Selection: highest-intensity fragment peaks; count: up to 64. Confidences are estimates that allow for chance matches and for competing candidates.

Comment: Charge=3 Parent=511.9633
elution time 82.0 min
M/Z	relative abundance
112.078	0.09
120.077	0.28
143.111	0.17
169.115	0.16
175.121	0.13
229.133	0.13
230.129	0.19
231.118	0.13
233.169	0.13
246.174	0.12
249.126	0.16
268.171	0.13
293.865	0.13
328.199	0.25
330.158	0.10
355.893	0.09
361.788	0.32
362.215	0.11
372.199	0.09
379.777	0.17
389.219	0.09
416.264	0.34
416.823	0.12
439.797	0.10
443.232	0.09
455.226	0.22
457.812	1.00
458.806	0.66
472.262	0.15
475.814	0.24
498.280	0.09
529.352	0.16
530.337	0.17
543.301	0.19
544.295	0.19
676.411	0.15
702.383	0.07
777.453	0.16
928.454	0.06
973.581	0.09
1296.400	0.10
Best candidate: QFLTAPVTFIAVAR
Estimated confidence: 99%
Not ruled out: none
PTMs: none
Monoisotopic mass: 1532.8715 Da
Mass error: -2.2 ppm
Share of listed intensity explained: 26%
Protein: Nitroreductase (Cgl0335, Q8NTH2)
Measured neutral mass: 1532.868 Da
Residues whose order the peaks leave open: Q1-L3, T4-A5, P6-V7, A11-A13
Fragment matches: {"416.264": "y4", "328.199": "y3-NH3", "543.301": "b5-H2O", "529.352": "y5", "777.453": "y7", "472.262": "b4-H2O", "676.411": "y6", "175.121": "y1", "229.133": "y2-NH3", "389.219": "b3", "973.581": "y9", "372.199": "b3-NH3"}

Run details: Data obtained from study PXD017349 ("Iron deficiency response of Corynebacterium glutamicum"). This one is from Corynebacterium glutamicum ATCC 13032. Experimental condition: strain: ATCC 13032; genotype: wild type; material: cells; medium: glucose minimal medium; time: late exponential phase; treatment: regular iron; dose: 36 µM iron. Peptides were produced with trypsin as the protease. Data acquired on TripleTOF 6600.